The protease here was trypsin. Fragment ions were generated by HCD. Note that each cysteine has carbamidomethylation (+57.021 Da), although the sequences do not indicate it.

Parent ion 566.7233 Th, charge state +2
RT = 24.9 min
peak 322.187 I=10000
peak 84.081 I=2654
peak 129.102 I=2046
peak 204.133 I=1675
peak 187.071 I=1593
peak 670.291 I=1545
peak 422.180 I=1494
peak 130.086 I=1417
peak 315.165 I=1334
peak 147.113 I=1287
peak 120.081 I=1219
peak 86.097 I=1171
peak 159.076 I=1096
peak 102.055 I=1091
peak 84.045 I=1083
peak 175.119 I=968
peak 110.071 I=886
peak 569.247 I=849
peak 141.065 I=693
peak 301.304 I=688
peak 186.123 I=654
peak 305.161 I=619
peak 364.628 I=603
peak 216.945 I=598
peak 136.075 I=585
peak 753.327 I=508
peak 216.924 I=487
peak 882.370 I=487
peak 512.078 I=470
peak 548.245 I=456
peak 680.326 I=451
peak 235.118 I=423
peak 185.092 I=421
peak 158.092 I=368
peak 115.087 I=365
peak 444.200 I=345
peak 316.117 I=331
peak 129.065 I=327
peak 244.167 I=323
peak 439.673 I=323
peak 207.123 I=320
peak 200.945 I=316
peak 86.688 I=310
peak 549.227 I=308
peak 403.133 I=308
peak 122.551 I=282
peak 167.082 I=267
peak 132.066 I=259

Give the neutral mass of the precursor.
1131.432 Da, from (m/z − 1.00728) × 2.

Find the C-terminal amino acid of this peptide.
R (arginine).

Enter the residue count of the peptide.
It has 9 residues.

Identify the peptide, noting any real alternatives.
{"GEEM[Oxidation]TFSCR": "99%"}

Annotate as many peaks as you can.
187.07 = b2; 670.29 = y5; 422.18 = y3; 120.08 = imm(F); 159.08 = a2; 102.06 = imm(E); 84.05 = imm(E-H2O); 175.12 = y1; 569.25 = y4; 753.33 = y6-CH4SO; 882.37 = y7-CH4SO; 158.09 = y1-NH3

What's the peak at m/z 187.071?
At m/z 187.071: b2, corresponding to the first 2 residues (GE), charge 1+.

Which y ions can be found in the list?
y1, y3, y4 and y5.

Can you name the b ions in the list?
b2.

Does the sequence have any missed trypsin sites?
Missed cleavages: none.